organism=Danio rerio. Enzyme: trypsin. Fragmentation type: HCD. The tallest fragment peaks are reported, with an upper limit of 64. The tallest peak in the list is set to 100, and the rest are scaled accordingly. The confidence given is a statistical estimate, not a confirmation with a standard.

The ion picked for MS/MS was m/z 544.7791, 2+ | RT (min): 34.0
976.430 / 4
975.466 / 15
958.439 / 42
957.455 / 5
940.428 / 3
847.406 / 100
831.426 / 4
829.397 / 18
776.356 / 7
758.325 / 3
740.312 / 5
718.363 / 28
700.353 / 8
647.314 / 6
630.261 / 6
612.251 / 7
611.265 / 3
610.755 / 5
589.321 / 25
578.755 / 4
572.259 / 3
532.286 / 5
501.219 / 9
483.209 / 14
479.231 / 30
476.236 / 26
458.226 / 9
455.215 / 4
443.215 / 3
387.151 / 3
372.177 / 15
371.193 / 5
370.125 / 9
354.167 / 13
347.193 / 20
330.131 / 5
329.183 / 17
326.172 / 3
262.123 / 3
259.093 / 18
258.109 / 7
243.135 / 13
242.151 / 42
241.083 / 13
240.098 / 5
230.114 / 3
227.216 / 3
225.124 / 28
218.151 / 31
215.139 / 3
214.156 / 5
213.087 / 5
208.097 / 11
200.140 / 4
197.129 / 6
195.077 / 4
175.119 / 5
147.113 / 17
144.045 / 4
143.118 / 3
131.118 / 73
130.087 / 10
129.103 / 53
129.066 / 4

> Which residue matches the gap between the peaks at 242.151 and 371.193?
The spacing comes out at 129.042. That corresponds to glutamate (E), residue mass 129.043.

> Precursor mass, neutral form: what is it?
(m/z − 1.00728) × 2 = 1087.544 Da.

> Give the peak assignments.
y(1) +K = 147.113 | y(2) +A = 218.151 | y(3) +E = 347.193 | y(4) +E = 476.236 | y(5) +L = 589.321 | y(6) +E = 718.363 | y(7) +E = 847.406 | y(8) +Q = 975.466 | b(2) +LQ = 242.151 | b(3) +E = 371.193 | y(1)-H2O = 129.103 | y(1)-NH3 = 130.087 | y(2)-H2O = 200.140 | y(3)-H2O = 329.183 | y(4)-H2O = 458.226 | y(6)-H2O = 700.353 | y(7)-H2O = 829.397 | y(8)-H2O = 957.455 | y(8)-NH3 = 958.439 | y(8)-H2O++ = 479.231 | b(2)-NH3 = 225.124 | b(3)-NH3 = 354.167 | b(4)-NH3 = 483.209 | a(2) = 214.156 | int EL-CO = 215.139 | int QE-CO = 230.114 | int QE-H2O = 240.098 | int EE-H2O = 241.083 | int EL = 243.135 | int QE = 258.109 | int EE = 259.093 | int EEA = 330.131 | int EEL = 372.177 | int QEE = 387.151 | int LEEA = 443.215 | int EELE = 501.219

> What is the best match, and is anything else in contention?
1. LQEELEEAK (prob. 0.99)

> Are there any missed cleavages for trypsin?
No missed sites.

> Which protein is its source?
Eukaryotic translation initiation factor 4 gamma 3 isoform X1 (eif4g3b, A0AC58IL91), residues 1022 to 1030 (shared; other genes: 1).